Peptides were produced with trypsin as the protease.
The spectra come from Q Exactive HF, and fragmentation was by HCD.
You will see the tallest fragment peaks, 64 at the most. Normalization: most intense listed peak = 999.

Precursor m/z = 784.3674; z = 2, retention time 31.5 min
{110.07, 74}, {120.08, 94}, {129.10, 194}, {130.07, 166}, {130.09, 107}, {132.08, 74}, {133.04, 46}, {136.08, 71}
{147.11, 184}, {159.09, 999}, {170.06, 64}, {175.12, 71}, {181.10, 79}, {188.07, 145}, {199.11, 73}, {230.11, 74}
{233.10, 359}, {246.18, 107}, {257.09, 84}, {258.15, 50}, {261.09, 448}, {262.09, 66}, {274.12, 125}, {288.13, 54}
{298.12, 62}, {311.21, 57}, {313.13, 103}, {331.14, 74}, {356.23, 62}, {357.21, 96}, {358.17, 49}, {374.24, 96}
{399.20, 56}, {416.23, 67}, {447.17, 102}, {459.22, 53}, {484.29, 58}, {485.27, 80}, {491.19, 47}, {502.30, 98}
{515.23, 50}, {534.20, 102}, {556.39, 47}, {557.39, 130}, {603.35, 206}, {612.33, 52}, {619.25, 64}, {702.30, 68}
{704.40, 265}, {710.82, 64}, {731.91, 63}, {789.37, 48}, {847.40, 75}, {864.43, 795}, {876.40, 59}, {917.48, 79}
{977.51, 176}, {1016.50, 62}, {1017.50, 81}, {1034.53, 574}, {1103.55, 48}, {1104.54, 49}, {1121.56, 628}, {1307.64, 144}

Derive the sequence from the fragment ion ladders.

The precursor at m/z 784.3674, charge 2+, has a neutral mass of 1566.720 Da.

y series (read from the C-terminus; start 19.018, water plus a proton):
y1 147.11: +128.09 = K
y2 246.18: +99.07 = V
y3 374.24: +128.06 = Q
y4 502.30: +128.06 = Q
y5 603.35: +101.05 = T
y6 704.40: +101.05 = T
y7 864.43: +160.03 = C(+57.02)
y8 977.51: +113.08 = L/I
y9 1034.53: +57.02 = G
y10 1121.56: +87.03 = S
y11 1307.64: +186.08 = W
From the final y ion to the whole peptide (MH+): 260.09 = a mass that would fit E + M

Start at 1.007 (a proton) and follow the b series from the N-terminus:
b2 261.09: +260.08 = a mass that would fit E + M
b3 447.17: +186.08 = W
b4 534.20: +87.03 = S

These steps get as far as [gap 260.08]WSGLC[Carbamidomethyl]TTQQVK, leaving the gaps open. Leu and Ile weigh the same, so both are written L.

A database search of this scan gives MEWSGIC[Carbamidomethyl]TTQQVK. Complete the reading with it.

The gap of 260.08 is ME, calculated 260.083.
Peptide mass: 1566.717 Da (calculated).

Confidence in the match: very strong, 99%
Peak labels: 129.10 -> y1-H2O; 130.09 -> y1-NH3; 133.04 -> Imm-C(cam); 147.11 -> y1; 159.09 -> Imm-W; 230.11 -> internal TQ; 233.10 -> a2; 246.18 -> y2; 258.15 -> internal SGI; 261.09 -> b2; 274.12 -> internal WS; 313.13 -> internal WSG-H2O; 331.14 -> internal WSG; 356.23 -> y3-H2O; 357.21 -> y3-NH3; 358.17 -> internal TQQ; 374.24 -> y3; 447.17 -> b3; 459.22 -> internal TTQQ; 484.29 -> y4-H2O; 485.27 -> y4-NH3; 491.19 -> internal C[Carbamidomethyl]TTQ; 502.30 -> y4; 534.20 -> b4; 603.35 -> y5; 704.40 -> y6; 847.40 -> y7-NH3; 864.43 -> y7; 977.51 -> y8; 1017.50 -> y9-NH3; 1034.53 -> y9; 1103.55 -> y10-H2O; 1104.54 -> y10-NH3; 1121.56 -> y10; 1307.64 -> y11